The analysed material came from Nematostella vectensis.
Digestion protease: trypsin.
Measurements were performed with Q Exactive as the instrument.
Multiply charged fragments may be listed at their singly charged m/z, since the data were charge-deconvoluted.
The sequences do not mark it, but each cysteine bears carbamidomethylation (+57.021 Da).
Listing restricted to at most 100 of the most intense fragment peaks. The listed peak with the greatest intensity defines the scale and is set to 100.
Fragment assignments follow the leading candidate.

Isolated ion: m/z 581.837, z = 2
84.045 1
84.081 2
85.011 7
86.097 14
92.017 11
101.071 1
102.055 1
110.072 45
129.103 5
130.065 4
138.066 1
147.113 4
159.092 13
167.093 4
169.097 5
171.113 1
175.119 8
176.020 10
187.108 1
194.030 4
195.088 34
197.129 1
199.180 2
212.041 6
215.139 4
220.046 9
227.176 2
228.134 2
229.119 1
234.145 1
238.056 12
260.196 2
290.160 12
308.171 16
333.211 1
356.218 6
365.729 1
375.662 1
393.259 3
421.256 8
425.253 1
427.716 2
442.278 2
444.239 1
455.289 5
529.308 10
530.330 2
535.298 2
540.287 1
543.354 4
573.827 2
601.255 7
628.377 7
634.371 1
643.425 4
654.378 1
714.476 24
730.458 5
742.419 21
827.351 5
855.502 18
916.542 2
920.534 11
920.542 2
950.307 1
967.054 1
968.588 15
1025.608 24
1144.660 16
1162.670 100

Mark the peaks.
- y1+ +R, 175.12
- y4+ +PIG, 442.28
- y5+ +S, 529.31
- y6+ +V, 628.38
- y7+ +N, 742.42
- y8+ +I, 855.50
- y9+ +L, 968.59
- y10+ +G, 1025.61
- b2+ +HG, 195.09
- b3+ +L, 308.17
- b4+ +I, 421.26
- b5+ +N, 535.30
- b6+ +V, 634.37
- y4-NH3+, 425.25
- b3-H2O+, 290.16
- a2+, 167.09
- a4+, 393.26
- prec+, 1162.67
- int. VS-H2O, 169.10
- int. GL, 171.11
- int. VS, 187.11
- int. LI-CO, 199.18
- int. LI, 227.18
- int. IN, 228.13
- immonium L/I, 86.10
- immonium H, 110.07

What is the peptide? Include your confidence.
  HGLINVSPIGR	99%

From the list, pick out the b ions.
b2, b3, b4, b5 and b6.

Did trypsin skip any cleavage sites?
None present.

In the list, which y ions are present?
y1, y4, y5, y6, y7, y8, y9 and y10.

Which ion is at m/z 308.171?
Identity of m/z 308.171: b3+ - the first 3 residues (HGL), charge 1+.